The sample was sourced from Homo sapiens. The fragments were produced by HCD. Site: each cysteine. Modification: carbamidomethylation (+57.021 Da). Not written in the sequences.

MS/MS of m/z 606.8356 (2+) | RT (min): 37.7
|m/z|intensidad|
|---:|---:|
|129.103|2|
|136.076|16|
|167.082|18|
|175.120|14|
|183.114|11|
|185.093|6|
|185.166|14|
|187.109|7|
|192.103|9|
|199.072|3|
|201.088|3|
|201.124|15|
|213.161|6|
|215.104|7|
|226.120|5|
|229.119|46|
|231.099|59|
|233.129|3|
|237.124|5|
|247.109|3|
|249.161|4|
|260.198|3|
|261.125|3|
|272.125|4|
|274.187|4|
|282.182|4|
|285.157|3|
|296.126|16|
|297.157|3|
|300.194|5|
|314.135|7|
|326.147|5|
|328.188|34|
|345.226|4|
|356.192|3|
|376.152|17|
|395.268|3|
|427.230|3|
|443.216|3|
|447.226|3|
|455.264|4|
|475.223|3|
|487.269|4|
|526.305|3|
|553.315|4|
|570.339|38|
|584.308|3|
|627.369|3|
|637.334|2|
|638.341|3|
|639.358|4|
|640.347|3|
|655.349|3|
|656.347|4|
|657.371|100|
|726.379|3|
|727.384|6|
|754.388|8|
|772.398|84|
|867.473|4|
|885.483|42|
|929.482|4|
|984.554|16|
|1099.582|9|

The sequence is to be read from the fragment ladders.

Precursor m/z 606.8356 at 2+ works out to 1211.657 Da neutral mass.

y fragments, read from the C-terminus, starting with one water and one proton (19.018):
y1 175.120: +156.102 = R
y2 274.187: +99.067 = V
y3 345.226: +71.039 = A
y5 570.339: +225.113 = perhaps P + Q (order unknown)
y6 657.371: +87.032 = S
y7 772.398: +115.027 = D
y8 885.483: +113.085 = L/I
y9 984.554: +99.071 = V
y10 1099.582: +115.028 = D
Delta mass, final y ion to intact peptide (MH+): 113.08 = L/I

b ladder, starting at 1.007 for a proton, read from the N-terminus:
b2 229.119: +228.112 = perhaps D + L/I, or E + V, or M + P (order unknown)
b3 328.188: +99.069 = V

That gives LDVLDS<225.113>AVR; these steps do not settle the rest. Each L may be isoleucine.

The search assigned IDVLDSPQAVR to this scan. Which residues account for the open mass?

Gap 225.113 -> PQ (225.111)
Whole peptide: calculated 1211.651 Da, measured 1211.657.

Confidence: 0.99
Marked peaks: 175.120 [y1] | 274.187 [y2] | 345.226 [y3] | 570.339 [y5] | 657.371 [y6] | 772.398 [y7] | 885.483 [y8] | 984.554 [y9] | 1099.582 [y10] | 229.119 [b2] | 328.188 [b3] | 553.315 [y5-NH3] | 639.358 [y6-H2O] | 640.347 [y6-NH3] | 754.388 [y7-H2O] | 867.473 [y8-H2O] | 201.124 [a2] | 300.194 [a3] | 167.082 [int. SP-H2O] | 185.093 [int. SP] | 185.166 [int. VL-CO] | 187.109 [int. DV-CO] | 213.161 [int. VL] | 215.104 [int. DV] | 226.120 [int. PQ] | 297.157 [int. PQA] | 443.216 [int. DVLD]